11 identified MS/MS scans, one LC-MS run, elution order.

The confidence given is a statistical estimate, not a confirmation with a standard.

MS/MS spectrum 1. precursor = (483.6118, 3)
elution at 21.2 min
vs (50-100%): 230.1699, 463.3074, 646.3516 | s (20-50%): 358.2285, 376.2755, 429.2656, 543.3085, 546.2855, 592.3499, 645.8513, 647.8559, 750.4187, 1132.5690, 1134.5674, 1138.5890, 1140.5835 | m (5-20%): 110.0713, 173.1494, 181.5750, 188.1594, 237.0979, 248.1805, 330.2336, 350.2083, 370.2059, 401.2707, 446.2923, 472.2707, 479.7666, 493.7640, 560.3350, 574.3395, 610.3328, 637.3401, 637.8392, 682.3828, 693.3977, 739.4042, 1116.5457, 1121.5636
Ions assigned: 230.1699 whole tag | 330.2336 a1 | 350.2083 b4²⁺ | 358.2285 b1 | 370.2059 b5-NH3²⁺ | 376.2755 y1 | 401.2707 a2 | 429.2656 b2 | 463.3074 y2 | 493.7640 b7²⁺ | 543.3085 b3 | 574.3395 y3-H2O | 592.3499 y3 | 682.3828 b4-NH3 | 693.3977 y4 | 739.4042 b5-NH3 | 750.4187 y5
Assignment: (+229.16)-QANRGTESK(+229.16)
Conf.: 99%
Modifications: a TMT 6/10/11-plex tag on the N-terminus and a TMT 6/10/11-plex tag on K9
Chemical formula: C54[13C]8H107N17[15N]2O20
Backbone bonds with an ion: 8 of 8
Protein: Trafficking protein particle complex subunit 3 (Trappc3, O55013)
Organism: Mus musculus

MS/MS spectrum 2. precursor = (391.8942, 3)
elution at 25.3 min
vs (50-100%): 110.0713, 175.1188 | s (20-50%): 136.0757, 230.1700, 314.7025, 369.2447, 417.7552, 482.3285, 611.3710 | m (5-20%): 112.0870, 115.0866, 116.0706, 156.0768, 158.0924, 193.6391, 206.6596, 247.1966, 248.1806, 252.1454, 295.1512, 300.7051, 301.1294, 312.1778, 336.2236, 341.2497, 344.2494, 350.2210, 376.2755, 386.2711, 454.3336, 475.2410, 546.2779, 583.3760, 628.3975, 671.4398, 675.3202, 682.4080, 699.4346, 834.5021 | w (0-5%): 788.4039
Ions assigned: 110.0713 imm H | 112.0870 imm R-NH3 | 136.0757 imm Y | 158.0924 y1-NH3 | 175.1188 y1 | 193.6391 b1²⁺ | 230.1700 whole tag | 295.1512 y2-NH3 | 301.1294 internal YH | 312.1778 y2 | 314.7025 b3²⁺ | 350.2210 b4²⁺ | 386.2711 b1 | 475.2410 y3 | 482.3285 b2-NH3 | 546.2779 y4 | 611.3710 b3-NH3 | 628.3975 b3 | 671.4398 a4 | 675.3202 y5 | 682.4080 b4-NH3 | 699.4346 b4 | 788.4039 y6
Assignment: (+229.16)-RLEAYHR
Conf.: 99%
Modifications: a TMT 6/10/11-plex tag on the N-terminus
Chemical formula: C49[13C]4H85N16[15N]O13
Backbone bonds with an ion: 6 of 6
Protein: Adenylate kinase isoenzyme 5 (Ak5, Q920P5)
Organism: Mus musculus

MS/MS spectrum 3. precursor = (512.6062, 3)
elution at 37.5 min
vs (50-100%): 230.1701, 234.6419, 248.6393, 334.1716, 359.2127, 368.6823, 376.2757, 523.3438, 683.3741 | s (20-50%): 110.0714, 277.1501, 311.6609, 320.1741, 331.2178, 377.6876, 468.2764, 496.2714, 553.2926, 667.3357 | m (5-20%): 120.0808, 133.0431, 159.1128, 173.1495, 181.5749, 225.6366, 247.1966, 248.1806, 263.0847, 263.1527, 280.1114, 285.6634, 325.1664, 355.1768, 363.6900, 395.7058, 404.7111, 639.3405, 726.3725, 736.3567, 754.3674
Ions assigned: 110.0714 imm H | 120.0808 imm F | 133.0431 imm C(cam) | 230.1701 whole tag | 248.6393 b2²⁺ | 277.1501 b3²⁺ | 325.1664 b4-H2O²⁺ | 331.2178 a1 | 334.1716 b4²⁺ | 359.2127 b1 | 368.6823 b5-H2O²⁺ | 376.2757 y1 | 377.6876 b5²⁺ | 468.2764 a2 | 496.2714 b2 | 523.3438 y2 | 553.2926 b3 | 639.3405 a4 | 667.3357 b4 | 683.3741 y3 | 726.3725 a5 | 736.3567 b5-H2O | 754.3674 b5
Assignment: (+229.16)-EHGNSVC(+57.02)FK(+229.16)
Conf.: 99%
Modifications: a TMT 6/10/11-plex tag on the N-terminus, carbamidomethylation on C7 and a TMT 6/10/11-plex tag on K9
Chemical formula: C61[13C]8H108N16[15N]2O19S
Backbone bonds with an ion: 8 of 8
Protein: Potassium/sodium hyperpolarization-activated cyclic nucleotide-gated channel 1 (Hcn1, O88704)
Organism: Mus musculus

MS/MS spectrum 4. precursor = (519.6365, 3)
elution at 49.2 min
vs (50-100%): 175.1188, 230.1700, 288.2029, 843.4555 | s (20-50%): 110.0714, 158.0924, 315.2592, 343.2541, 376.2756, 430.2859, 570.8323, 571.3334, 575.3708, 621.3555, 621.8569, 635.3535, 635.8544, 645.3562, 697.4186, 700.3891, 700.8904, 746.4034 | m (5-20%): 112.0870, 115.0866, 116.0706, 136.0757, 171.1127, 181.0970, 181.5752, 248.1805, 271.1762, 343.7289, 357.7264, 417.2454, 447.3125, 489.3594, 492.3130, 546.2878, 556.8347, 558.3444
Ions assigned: 112.0870 imm R-NH3 | 158.0924 y1-NH3 | 175.1188 y1 | 230.1700 whole tag | 271.1762 y2-NH3 | 288.2029 y2 | 315.2592 a1 | 343.2541 b1 | 357.7264 b4²⁺ | 417.2454 y3 | 430.2859 b2 | 546.2878 y4 | 558.3444 b3 | 570.8323 b8²⁺ | 571.3334 b8²⁺ iso1 | 635.3535 b9²⁺ | 645.3562 y5 | 697.4186 b4-NH3 | 746.4034 y6 | 843.4555 y7
Assignment: (+229.16)-LSQRPTVEELR
Conf.: 99%
Modifications: a TMT 6/10/11-plex tag on the N-terminus
Chemical formula: C64[13C]4H118N19[15N]O21
Backbone bonds with an ion: 10 of 10
Protein: Phosphatase and actin regulator 1 (Phactr1, Q2M3X8)
Organism: Mus musculus

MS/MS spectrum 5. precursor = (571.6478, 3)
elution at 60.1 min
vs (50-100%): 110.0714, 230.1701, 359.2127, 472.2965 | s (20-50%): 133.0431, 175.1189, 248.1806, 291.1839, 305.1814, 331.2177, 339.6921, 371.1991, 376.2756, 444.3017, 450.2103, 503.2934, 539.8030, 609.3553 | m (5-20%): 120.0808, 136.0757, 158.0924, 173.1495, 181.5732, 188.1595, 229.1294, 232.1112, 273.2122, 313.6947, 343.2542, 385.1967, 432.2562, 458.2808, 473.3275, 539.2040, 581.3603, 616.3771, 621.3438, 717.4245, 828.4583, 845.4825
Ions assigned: 110.0714 imm H | 133.0431 imm C(cam) | 158.0924 y1-NH3 | 175.1189 y1 | 229.1294 y2-NH3 | 230.1701 whole tag | 305.1814 b3²⁺ | 331.2177 a1 | 359.2127 b1 | 385.1967 b4²⁺ | 432.2562 y4 | 444.3017 a2 | 472.2965 b2 | 503.2934 y5 | 581.3603 a3 | 609.3553 b3 | 616.3771 y6 | 717.4245 y7 | 828.4583 y8-NH3 | 845.4825 y8
Assignment: (+229.16)-EIHC(+57.02)VQTIASVAR
Conf.: 99%
Modifications: a TMT 6/10/11-plex tag on the N-terminus and carbamidomethylation on C4
Chemical formula: C70[13C]4H126N21[15N]O22S
Backbone bonds with an ion: 10 of 12
Protein: GATOR2 complex protein WDR24 (Wdr24, Q8CFJ9)
Organism: Mus musculus

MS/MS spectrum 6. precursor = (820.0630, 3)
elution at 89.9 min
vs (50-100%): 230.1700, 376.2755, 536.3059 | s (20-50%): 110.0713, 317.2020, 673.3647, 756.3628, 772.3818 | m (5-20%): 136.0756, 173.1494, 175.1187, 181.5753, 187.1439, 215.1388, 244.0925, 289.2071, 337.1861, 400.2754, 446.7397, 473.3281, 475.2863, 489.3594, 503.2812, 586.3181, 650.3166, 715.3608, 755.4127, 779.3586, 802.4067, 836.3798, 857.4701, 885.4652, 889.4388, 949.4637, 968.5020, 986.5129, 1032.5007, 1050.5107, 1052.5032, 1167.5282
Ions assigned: 110.0713 imm H | 136.0756 imm Y | 187.1439 internal LT-CO | 215.1388 internal LT | 230.1700 whole tag | 244.0925 internal QD | 289.2071 a1 | 317.2020 b1 | 337.1861 y3²⁺ | 376.2755 y1 | 475.2863 a2 | 503.2812 b2 | 536.3059 y2 | 586.3181 b3-CH4SO | 650.3166 b3 | 673.3647 y3 | 715.3608 b4-CH4SO | 772.3818 b5-CH4SO | 779.3586 b4 | 802.4067 y4 | 836.3798 b5 | 885.4652 b6-CH4SO | 889.4388 y5 | 949.4637 b6 | 986.5129 b7-CH4SO | 1032.5007 b7-H2O | 1050.5107 b7 | 1052.5032 y6 | 1167.5282 y7
Assignment: (+229.16)-SWM(+15.99)EGLTLQDYSEHC(+57.02)K(+229.16)
Conf.: 99%
Modifications: a TMT 6/10/11-plex tag on the N-terminus, oxidation on M3, carbamidomethylation on C15 and a TMT 6/10/11-plex tag on K16
Chemical formula: C101[13C]8H166N24[15N]2O34S2
Backbone bonds with an ion: 14 of 15
Protein: 26S proteasome non-ATPase regulatory subunit 14 (Psmd14, O35593)
Organism: Mus musculus

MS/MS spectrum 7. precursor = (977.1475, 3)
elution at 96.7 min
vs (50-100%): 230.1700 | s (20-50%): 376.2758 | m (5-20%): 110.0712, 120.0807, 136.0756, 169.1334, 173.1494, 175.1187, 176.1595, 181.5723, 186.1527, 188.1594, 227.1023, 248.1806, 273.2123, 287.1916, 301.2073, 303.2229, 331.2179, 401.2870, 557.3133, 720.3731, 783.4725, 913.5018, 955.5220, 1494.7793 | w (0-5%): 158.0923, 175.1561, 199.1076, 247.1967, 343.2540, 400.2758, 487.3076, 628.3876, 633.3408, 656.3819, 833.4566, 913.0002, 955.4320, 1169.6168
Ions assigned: 120.0807 imm F | 136.0756 imm Y | 158.0923 y1-NH3 | 175.1187 y1 | 230.1700 whole tag | 273.2123 a1 | 301.2073 b1 | 633.3408 b5 | 720.3731 b6 | 833.4566 b7 | 955.4320 y7
Assignment: (+229.16)-ATSGSSLPVGINRQDFDVEC(+57.02)YTQR
Conf.: 90%
Modifications: a TMT 6/10/11-plex tag on the N-terminus and carbamidomethylation on C20
Chemical formula: C121[13C]4H198N35[15N]O43S
Backbone bonds with an ion: 6 of 23
Protein: CRK SH3-binding GNRP (Rapgef1, Q3UHC1)
Organism: Mus musculus

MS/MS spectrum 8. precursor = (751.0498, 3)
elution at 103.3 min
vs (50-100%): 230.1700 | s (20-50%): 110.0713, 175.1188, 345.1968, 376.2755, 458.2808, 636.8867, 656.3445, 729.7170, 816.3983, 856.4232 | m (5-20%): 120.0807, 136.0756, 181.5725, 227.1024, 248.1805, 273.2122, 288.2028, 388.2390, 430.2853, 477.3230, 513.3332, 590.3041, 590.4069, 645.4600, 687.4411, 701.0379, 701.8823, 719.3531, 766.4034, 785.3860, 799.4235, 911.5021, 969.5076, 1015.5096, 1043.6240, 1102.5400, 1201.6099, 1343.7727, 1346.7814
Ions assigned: 120.0807 imm F | 175.1188 y1 | 230.1700 whole tag | 590.3041 y4 | 656.3445 b4-CH4SO | 701.8823 y11²⁺ | 719.3531 y5 | 729.7170 parent-CH4SO³⁺ | 766.4034 y12²⁺ | 785.3860 b5-CH4SO | 816.3983 y6 | 856.4232 b6-CH4SO | 969.5076 b7-CH4SO | 1102.5400 y8-NH3 | 1201.6099 y9-NH3
Assignment: (+229.16)-M(+15.99)EVDEALVFRPEWTQR
Conf.: 90%
Modifications: a TMT 6/10/11-plex tag on the N-terminus and oxidation on M1
Chemical formula: C97[13C]4H156N25[15N]O30S
Backbone bonds with an ion: 6 of 15
Protein: EPM2A-interacting protein 1 (Epm2aip1, Q8VEH5)
Organism: Mus musculus

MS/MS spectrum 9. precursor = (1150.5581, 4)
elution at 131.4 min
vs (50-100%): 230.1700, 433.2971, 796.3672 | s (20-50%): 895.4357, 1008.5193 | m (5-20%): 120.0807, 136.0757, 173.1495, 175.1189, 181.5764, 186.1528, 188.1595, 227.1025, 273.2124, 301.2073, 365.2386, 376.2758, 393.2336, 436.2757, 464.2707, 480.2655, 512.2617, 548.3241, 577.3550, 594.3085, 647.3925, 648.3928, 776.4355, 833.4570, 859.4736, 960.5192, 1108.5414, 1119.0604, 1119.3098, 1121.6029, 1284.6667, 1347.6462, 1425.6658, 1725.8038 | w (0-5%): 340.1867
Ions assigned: 120.0807 imm F | 136.0757 imm Y | 227.1025 internal PE | 230.1700 whole tag | 340.1867 internal PEL | 365.2386 a1 | 376.2758 y1 | 393.2336 b1 | 433.2971 y2 | 480.2655 b2 | 548.3241 y3 | 594.3085 b3 | 647.3925 y4 | 776.4355 y5 | 796.3672 b5 | 859.4736 y6-CH4SO | 895.4357 b6 | 960.5192 y7-CH4SO | 1008.5193 b7 | 1121.6029 b8 | 1284.6667 b9
Assignment: (+229.16)-YSNSDVIIYVGC(+57.02)GERGNEM(+15.99)SEVLRDFPELTM(+15.99)EVDGK(+229.16)
Conf.: 90%
Modifications: a TMT 6/10/11-plex tag on the N-terminus, carbamidomethylation on C12, oxidation on M19, oxidation on M31 and a TMT 6/10/11-plex tag on K36
Chemical formula: C191[13C]8H314N48[15N]2O68S3
Backbone bonds with an ion: 13 of 35
Protein: V-type proton ATPase catalytic subunit A (Atp6v1a, P50516)
Organism: Mus musculus

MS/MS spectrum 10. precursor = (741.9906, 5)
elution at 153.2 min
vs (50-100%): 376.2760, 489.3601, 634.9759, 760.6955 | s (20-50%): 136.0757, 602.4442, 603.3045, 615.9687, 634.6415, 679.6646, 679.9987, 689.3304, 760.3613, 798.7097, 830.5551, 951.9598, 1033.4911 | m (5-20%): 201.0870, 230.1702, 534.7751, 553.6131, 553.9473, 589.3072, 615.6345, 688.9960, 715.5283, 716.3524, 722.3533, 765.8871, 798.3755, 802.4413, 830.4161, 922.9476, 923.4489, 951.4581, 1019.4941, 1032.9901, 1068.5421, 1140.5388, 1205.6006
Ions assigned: 136.0757 imm Y | 201.0870 internal AE | 230.1702 whole tag | 376.2760 y1 | 489.3601 y2 | 534.7751 b7²⁺ | 553.6131 b12³⁺ | 553.9473 b12³⁺ iso1 | 602.4442 y3 | 603.3045 b8²⁺ | 615.6345 b14³⁺ | 615.9687 b14³⁺ iso1 | 634.6415 b15³⁺ | 634.9759 b15³⁺ iso1 | 688.9960 b16³⁺ | 689.3304 b16³⁺ iso1 | 715.5283 y4 | 716.3524 b10²⁺ | 760.3613 b18³⁺ | 760.6955 b18³⁺ iso1 | 765.8871 b11²⁺ | 798.3755 b19³⁺ | 798.7097 b19³⁺ iso1 | 802.4413 b5 | 830.5551 y5 | 922.9476 b14²⁺ | 923.4489 b14²⁺ iso1 | 951.4581 b15²⁺ | 951.9598 b15²⁺ iso1 | 1032.9901 b16²⁺ | 1033.4911 b16²⁺ iso1 | 1068.5421 b7 | 1205.6006 b8
Assignment: (+229.16)-FRPGDEHHPEVQADGYVDNLAEAVDLLLK(+229.16)
Conf.: 99%
Modifications: a TMT 6/10/11-plex tag on the N-terminus and a TMT 6/10/11-plex tag on K29
Chemical formula: C160[13C]8H259N41[15N]2O51
Backbone bonds with an ion: 16 of 28
Protein: Phospholysine phosphohistidine inorganic pyrophosphate phosphatase (Lhpp, Q9D7I5)
Organism: Mus musculus

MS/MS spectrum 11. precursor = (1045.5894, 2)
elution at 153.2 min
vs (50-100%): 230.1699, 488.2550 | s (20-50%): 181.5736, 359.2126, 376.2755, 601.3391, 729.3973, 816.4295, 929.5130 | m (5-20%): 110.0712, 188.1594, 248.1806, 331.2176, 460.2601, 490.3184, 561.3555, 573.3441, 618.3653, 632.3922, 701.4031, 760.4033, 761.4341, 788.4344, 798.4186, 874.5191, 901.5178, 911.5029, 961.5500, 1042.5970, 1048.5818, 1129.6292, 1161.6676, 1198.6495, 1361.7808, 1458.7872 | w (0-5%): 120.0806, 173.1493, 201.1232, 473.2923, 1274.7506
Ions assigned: 201.1232 internal SL | 230.1699 whole tag | 331.2176 a1 | 359.2126 b1 | 376.2755 y1 | 460.2601 a2 | 473.2923 y2-NH3 | 488.2550 b2 | 490.3184 y2 | 561.3555 y3 | 573.3441 a3 | 601.3391 b3 | 632.3922 y4 | 701.4031 a4 | 729.3973 b4 | 761.4341 y5 | 788.4344 a5 | 798.4186 b5-H2O | 816.4295 b5 | 874.5191 y6 | 901.5178 a6 | 911.5029 b6-H2O | 929.5130 b6 | 961.5500 y7 | 1042.5970 b7 | 1048.5818 y8 | 1129.6292 b8 | 1161.6676 y9 | 1198.6495 b9-H2O | 1274.7506 y10 | 1361.7808 y11 | 1458.7872 b11
Assignment: (+229.16)-EELQSLISSLEAANK(+229.16)
Conf.: 99%
Modifications: a TMT 6/10/11-plex tag on the N-terminus and a TMT 6/10/11-plex tag on K15
Chemical formula: C85[13C]8H158N20[15N]2O31
Backbone bonds with an ion: 14 of 14
Protein: COMM domain-containing protein 8 (Commd8, Q9CZG3)
Organism: Mus musculus

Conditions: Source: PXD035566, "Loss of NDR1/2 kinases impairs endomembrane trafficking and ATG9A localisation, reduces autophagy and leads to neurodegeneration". The sample analysed here came from Mus musculus. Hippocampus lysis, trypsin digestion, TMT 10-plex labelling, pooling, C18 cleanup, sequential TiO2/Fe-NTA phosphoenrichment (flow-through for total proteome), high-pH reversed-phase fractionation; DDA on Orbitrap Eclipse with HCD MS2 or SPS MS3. The digestion used trypsin. Acquisition details: instrument Orbitrap Eclipse, fragmentation HCD.